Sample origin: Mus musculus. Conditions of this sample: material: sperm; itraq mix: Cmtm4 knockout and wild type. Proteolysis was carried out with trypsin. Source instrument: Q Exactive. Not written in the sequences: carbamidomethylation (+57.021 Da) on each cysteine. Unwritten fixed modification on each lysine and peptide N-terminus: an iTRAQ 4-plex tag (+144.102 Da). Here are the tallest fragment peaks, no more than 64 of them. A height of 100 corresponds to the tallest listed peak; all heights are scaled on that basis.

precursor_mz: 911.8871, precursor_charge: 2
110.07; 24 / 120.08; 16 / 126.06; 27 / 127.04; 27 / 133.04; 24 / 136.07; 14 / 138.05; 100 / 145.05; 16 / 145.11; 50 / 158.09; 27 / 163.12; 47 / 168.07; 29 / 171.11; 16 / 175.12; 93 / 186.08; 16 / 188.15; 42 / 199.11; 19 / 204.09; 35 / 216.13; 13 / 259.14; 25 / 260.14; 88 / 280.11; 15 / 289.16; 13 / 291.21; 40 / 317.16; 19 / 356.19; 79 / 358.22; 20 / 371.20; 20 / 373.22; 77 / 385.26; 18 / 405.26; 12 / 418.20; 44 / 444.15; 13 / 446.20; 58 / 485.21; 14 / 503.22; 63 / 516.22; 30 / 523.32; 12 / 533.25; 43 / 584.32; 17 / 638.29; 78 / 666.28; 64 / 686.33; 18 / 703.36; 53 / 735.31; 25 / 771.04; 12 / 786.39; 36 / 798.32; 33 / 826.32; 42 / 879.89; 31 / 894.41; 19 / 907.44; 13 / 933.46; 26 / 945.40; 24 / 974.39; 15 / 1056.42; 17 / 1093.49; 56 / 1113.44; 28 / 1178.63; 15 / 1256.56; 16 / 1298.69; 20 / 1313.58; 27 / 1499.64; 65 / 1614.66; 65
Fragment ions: 120.08 imm(F), 133.04 imm(C(cam)), 136.07 imm(Y), 145.11 whole tag, 158.09 y1-NH3, 171.11 internal-GL, 175.12 y1, 199.11 internal-PT, 259.14 y2-NH3, 260.14 b1, 289.16 a2, 317.16 b2, 356.19 y3-NH3, 373.22 y3, 418.20 a3, 446.20 b3, 485.21 b4-H2O, 503.22 b4, 516.22 y4-NH3, 533.25 y4, 638.29 a5, 666.28 b5, 686.33 y6-NH3, 703.36 y6, 786.39 y7-CH4SO, 798.32 a6, 826.32 b6, 879.89 precursor-CH4SO²⁺, 933.46 y8-CH4SO, 1056.42 b8-CH4SO, 1093.49 y9-CH4SO, 1113.44 b9-CH4SO, 1256.56 y10-CH4SO, 1313.58 y11-CH4SO, 1499.64 y13-CH4SO
Putative peptide: N[Deamidated]GEGYCFM[Oxidation]GLCPTR [99%]
Theoretical neutral mass: 1821.7606 Da
Error: -0.5 ppm
Explained intensity: 65%
Residues whose order the peaks leave open: F7-M8, G9-L10, P12-T13